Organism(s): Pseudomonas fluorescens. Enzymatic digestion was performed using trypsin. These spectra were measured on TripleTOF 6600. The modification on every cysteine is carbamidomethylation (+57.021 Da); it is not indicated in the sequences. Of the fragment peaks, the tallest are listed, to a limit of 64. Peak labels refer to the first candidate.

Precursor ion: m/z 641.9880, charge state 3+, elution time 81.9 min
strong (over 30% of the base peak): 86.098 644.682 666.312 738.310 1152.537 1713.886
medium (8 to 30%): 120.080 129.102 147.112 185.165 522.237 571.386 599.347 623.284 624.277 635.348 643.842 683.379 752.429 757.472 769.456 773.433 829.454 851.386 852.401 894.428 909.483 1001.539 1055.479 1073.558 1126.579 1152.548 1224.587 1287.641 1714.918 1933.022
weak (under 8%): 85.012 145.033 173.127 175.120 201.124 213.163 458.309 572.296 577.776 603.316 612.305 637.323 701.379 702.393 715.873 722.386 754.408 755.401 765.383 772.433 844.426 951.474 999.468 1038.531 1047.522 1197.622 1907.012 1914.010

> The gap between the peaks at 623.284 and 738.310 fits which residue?
The spacing comes out at 115.026. That corresponds to aspartate (D), residue mass 115.027.

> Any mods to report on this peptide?
Modifications to report: none.

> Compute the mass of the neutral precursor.
In daltons, 1922.942, from (m/z − 1.00728) × 3.

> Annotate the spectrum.
m/z 175.120: y1
m/z 522.237: y4
m/z 623.284: y5
m/z 738.310: y6
m/z 851.386: y7
m/z 1055.479: y9
m/z 1152.537: y10
m/z 201.124: b2
m/z 701.379: b7
m/z 772.433: b8
m/z 1073.558: b11
m/z 683.379: b7-H2O
m/z 754.408: b8-H2O
m/z 755.401: b8-NH3
m/z 909.483: b10-NH3
m/z 173.127: a2
m/z 86.098: Imm-L/I
m/z 120.080: Imm-F

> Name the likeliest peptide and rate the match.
{"SITVNSVAPGFIDTDMTR": "firm"}

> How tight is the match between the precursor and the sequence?
m/z (calc) = 641.9875; error = +0.7 ppm.

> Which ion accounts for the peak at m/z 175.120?
mz=175.120; ion=y1; description=the last residue (R), charge 1+

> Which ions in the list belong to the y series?
y1, y4, y5, y6, y7, y9 and y10.